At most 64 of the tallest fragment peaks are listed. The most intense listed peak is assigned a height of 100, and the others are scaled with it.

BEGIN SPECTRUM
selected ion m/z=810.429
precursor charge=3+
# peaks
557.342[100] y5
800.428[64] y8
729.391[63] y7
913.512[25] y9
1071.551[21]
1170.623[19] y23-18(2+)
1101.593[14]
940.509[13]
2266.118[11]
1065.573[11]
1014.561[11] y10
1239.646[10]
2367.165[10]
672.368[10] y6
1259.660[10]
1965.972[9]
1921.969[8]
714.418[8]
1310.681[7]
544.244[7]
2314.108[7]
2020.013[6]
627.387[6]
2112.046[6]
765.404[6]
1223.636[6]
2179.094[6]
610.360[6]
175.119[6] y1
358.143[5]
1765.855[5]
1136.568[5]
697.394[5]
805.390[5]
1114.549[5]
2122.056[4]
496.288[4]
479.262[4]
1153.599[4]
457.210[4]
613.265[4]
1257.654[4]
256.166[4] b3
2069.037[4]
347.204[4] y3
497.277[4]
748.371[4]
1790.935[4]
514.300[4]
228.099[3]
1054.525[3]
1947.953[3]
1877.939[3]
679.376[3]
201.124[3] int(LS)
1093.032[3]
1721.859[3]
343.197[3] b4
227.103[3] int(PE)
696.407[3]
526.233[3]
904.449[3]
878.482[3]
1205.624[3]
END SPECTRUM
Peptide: AALSKLSPEM[+15.9949]VSANTLAGDPITAR
Certainty: fairly high, 90%
Modifications: oxidation on M10
Elemental formula: C103H177N29O36S
Calculated monoisotopic mass: 2428.2632 Da
Matched intensity: 51%
Bond coverage: 10 of 23
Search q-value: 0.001
Observed mass: 2428.265 Da
Stretches of unproven order: A1-L3, K5-N14, P20-I21, T22-A23

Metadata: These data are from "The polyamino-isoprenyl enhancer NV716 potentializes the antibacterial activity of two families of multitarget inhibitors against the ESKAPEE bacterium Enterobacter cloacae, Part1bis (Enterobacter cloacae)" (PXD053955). Organism(s): Enterobacter cloacae. Conditions of this sample: strain: ATCC 23355; material: cell lysate; extract: streptavidin enrichment of click-labelled proteins. Peptides were produced with trypsin as the protease. The peptides were measured on Q Exactive Plus. Note that fragments of known charge are reported as if singly charged.